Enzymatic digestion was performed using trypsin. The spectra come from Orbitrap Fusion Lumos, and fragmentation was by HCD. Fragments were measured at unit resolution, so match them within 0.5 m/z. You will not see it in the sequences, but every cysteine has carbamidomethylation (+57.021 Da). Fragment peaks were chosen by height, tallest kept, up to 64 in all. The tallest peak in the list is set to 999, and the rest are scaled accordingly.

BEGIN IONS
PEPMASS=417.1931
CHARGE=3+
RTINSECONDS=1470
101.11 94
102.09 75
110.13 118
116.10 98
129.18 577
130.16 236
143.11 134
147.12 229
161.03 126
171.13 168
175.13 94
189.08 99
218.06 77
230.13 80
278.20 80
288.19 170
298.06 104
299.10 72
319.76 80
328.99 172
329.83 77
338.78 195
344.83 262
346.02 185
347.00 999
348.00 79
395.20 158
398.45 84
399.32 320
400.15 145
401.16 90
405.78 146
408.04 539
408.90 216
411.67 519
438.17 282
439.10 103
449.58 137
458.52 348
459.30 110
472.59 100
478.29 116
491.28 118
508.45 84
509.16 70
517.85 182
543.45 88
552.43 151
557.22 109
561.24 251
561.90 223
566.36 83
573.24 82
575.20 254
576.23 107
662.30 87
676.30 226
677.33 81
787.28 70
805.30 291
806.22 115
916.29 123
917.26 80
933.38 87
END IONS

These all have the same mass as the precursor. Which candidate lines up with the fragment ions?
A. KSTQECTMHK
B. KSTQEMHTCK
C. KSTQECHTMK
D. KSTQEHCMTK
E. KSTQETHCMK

E

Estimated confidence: confident
Annotated peaks:
ion	m/z
a1	101.11
imm. H	110.13
y1-H2O	129.18
y1	147.12
y2	278.20
y5^2	338.78
y3	438.17
y3+i	439.10
y8^2	517.85
b9^2 or y9-H2O^2	552.43
y4-H2O or b5-NH3	557.22
y9^2	561.24
y4	575.20
y4+i	576.23
y5	676.30
y5+i	677.33
y6-H2O	787.28
y6	805.30
y6+i	806.22
y7	933.38